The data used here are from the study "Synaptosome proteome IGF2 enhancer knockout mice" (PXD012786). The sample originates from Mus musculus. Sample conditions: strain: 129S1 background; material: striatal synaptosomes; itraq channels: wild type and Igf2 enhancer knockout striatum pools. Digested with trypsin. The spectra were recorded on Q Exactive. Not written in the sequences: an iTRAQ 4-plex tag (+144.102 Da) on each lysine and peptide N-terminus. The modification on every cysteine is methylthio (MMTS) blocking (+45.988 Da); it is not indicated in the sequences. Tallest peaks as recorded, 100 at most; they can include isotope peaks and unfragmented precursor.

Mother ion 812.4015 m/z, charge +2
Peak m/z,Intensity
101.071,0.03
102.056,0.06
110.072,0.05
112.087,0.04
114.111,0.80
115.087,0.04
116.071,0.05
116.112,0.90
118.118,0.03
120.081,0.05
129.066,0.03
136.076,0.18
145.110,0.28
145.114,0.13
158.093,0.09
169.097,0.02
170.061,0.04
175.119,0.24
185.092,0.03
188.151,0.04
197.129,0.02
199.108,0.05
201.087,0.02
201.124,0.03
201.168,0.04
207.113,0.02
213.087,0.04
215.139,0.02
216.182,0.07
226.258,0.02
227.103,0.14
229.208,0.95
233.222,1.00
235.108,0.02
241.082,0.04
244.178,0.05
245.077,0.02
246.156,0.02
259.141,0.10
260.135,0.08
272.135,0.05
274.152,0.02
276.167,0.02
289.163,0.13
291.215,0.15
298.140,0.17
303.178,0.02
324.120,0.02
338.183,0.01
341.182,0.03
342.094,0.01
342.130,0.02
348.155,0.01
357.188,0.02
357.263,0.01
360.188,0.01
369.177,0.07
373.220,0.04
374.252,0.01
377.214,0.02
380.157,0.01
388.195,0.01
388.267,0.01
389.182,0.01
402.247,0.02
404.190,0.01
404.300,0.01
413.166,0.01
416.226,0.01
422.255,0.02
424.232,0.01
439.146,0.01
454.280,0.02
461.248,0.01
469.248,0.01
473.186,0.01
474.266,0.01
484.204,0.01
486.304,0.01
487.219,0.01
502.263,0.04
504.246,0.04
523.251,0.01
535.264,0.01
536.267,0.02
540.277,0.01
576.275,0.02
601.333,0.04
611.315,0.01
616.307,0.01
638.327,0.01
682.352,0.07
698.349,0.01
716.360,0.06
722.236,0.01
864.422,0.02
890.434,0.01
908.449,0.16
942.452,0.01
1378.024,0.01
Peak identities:
* 175.12 = y1 +R
* 276.17 = y2 +T
* 377.21 = y3 +T
* 540.28 = y4 +Y
* 611.32 = y5 +A
* 682.35 = y6 +A
* 908.45 = y8 +PE
* 244.18 = b1 +V
* 357.26 = b2 +L
* 486.30 = b3 +E
* 601.33 = b4 +D
* 716.36 = b5 +D
* 942.45 = b7 +PE
* 158.09 = y1-NH3
* 259.14 = y2-NH3
* 360.19 = y3-NH3
* 523.25 = y4-NH3
* 890.43 = y8-H2O
* 698.35 = b5-H2O
* 216.18 = a1
* 298.14 = internal PEA
* 324.12 = internal DPE-H2O
* 342.13 = internal DPE
* 369.18 = internal PEAA
* 413.17 = internal DPEA
* 473.19 = internal LEDD
* 102.06 = imm. E
* 112.09 = imm. R-NH3
* 136.08 = imm. Y
* 145.11 = whole tag
* 114.11 = reporter
* 116.11 = reporter
Likeliest peptide: VLEDDPEAAYTTR (very high, 99%)
Modifications: only the fixed ones | Elemental formula: C67[13C]3H110N17[15N]O26 | Matched intensity: 48% | Backbone bonds with an ion: 11 of 12 | Precursor neutral mass: 1622.788 Da